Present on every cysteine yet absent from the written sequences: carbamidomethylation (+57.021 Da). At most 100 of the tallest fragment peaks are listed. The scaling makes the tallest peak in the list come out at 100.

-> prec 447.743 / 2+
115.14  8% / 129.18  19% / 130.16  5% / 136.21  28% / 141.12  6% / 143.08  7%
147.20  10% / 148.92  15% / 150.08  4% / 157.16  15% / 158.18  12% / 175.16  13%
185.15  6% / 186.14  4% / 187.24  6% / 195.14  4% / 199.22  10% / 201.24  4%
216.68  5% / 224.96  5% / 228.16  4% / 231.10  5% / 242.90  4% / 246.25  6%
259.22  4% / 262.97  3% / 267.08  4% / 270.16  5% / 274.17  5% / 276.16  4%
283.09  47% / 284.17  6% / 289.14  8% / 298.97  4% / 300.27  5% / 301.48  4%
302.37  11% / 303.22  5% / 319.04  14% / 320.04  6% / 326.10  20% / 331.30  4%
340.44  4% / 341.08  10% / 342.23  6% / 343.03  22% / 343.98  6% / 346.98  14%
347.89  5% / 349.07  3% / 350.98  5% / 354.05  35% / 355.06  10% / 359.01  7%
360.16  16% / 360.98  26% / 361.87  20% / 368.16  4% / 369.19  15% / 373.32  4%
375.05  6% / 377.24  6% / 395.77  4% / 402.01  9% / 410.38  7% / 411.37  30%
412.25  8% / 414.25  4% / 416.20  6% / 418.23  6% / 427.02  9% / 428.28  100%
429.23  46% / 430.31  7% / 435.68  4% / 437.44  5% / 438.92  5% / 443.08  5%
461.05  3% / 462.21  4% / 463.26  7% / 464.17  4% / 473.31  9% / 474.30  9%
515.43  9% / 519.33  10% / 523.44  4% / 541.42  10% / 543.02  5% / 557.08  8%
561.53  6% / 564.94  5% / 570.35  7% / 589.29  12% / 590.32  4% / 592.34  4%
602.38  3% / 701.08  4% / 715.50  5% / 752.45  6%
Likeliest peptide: (pyro)-QGNALPGVR
ID confidence: very high, 98%
PTMs: cyclisation to pyroglutamate on the N-terminus
Chemical formula: C38H63N13O12
Bonds covered: 6 of 8
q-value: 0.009
Precursor neutral mass: 893.471 Da
Stretches of unproven order: Q1-N3
Matched peaks: 175.16: y1, 274.17: y2, 331.30: y3, 428.28: y4, 541.42: y5, 283.09: b3, 354.05: b4, 157.16: y1-H2O, 141.12: a2, 355.06: b4+i

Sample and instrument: Species sampled: Methylorubrum extorquens PA1. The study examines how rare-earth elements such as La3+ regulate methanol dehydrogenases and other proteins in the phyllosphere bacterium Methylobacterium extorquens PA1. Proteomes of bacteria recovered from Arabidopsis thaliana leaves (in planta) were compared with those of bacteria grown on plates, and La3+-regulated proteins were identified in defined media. Sample conditions: strain: PA1; material: bacterial cells. The proteins had been digested by trypsin. Instrument and fragmentation method: Orbitrap Fusion, HCD. MS2 resolution: low (0.5 m/z tolerance).